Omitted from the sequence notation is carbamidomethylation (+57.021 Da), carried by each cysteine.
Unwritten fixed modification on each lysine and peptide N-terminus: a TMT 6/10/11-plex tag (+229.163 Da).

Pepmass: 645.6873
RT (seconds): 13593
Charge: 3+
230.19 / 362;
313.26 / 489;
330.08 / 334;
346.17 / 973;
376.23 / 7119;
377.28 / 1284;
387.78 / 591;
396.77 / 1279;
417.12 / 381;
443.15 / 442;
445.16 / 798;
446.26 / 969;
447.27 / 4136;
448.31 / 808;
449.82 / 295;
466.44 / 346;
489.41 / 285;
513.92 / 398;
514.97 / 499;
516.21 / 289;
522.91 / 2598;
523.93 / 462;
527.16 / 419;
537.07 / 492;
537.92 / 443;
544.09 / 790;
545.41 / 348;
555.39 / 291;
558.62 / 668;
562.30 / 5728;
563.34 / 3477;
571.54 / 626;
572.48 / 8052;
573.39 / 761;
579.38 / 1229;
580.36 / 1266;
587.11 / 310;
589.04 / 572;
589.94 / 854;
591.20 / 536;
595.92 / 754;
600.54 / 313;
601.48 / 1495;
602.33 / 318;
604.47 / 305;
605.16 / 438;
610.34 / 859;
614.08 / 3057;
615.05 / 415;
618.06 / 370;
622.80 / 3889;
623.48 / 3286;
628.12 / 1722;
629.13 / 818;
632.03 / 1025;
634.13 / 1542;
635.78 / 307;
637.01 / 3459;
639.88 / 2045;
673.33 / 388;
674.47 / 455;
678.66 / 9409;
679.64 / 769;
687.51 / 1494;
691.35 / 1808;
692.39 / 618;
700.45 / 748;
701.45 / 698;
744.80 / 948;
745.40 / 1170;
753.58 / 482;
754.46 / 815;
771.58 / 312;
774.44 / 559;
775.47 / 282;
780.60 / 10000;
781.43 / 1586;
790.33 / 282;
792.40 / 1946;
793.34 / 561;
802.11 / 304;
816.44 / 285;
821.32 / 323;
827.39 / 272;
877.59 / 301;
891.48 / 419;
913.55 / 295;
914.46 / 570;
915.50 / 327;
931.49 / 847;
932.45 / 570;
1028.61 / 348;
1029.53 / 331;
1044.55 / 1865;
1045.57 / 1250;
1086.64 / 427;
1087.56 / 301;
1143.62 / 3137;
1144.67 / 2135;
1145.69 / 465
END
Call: YYFLDIVTEDAK [0.99]
Modified residues: only the fixed ones
Monoisotopic mass: 1934.0443 Da
Intensity explained: 62%
Bonds covered: 8 of 11
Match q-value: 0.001
Residues whose order the peaks leave open: Y1-L4
Peak labels: y4^2 at 346.17; y1 at 376.23; y1 13C at 377.28; y5^2 at 396.77; y6^2 at 446.26; y2 at 447.27; y2 13C at 448.31; b6^2 at 522.91; y3 at 562.30; b7^2 at 572.48; b8-H2O^2 at 614.08; b8^2 at 622.80; precursor-H2O^3 at 639.88; y4-H2O at 673.33; b9-H2O^2 at 678.66; b9^2 at 687.51; y4 at 691.35; y4 13C at 692.39; b10^2 at 744.80; b11^2 at 780.60; y5 at 792.40; y5 13C at 793.34; b4 at 816.44; y6 at 891.48; b5 at 931.49; b5 13C at 932.45; b6 at 1044.55; b6 13C at 1045.57; b7 at 1143.62; b7 13C at 1144.67

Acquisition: The sample is from Rattus norvegicus. The sample: strain: Han Wistar (RjHan:WI); time: 12 weeks on diet; diet: CDAA and CSAA animals mixed in one TMT plex. Protein digestion was performed with trypsin. Instrument used: Orbitrap Fusion Lumos. Fragmentation used: CID. Fragments were measured at unit resolution, so match them within 0.5 m/z.